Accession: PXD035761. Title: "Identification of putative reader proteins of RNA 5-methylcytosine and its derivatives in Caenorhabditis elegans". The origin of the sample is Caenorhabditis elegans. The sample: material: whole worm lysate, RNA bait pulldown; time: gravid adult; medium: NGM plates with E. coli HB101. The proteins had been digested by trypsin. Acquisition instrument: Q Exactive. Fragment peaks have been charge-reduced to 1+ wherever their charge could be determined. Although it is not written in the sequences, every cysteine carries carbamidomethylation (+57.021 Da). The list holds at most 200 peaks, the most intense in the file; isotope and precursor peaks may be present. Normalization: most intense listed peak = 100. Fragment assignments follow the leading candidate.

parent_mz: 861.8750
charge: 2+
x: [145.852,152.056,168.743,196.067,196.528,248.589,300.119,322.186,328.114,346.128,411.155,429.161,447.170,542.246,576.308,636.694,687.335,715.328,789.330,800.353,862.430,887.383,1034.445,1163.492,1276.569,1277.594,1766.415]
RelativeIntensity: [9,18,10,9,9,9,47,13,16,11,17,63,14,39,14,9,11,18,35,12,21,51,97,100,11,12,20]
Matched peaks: y2 = 322.186; y6 = 800.353; y7 = 887.383; y8 = 1034.445; y9 = 1163.492; y10 = 1276.569; b3 = 346.128; b4 = 447.170; b3-H2O = 328.114; b4-H2O = 429.161; b5-H2O = 542.246
Best match: [Acetyl]-SSETLEFSGCNFFR
Confidence: 99%
Also possible: none
Elemental formula: C75H107N19O26S; Calculated monoisotopic mass: 1721.7355 Da; Mass error: -0.1 ppm; Intensity explained: 61%; Cleavages seen: 7 of 13; Protein match: Probable RNA 3'-terminal phosphate cyclase-like protein (ZK1127.5, Q23400); Protein's organism: Caenorhabditis elegans; Neutral mass: 1721.735 Da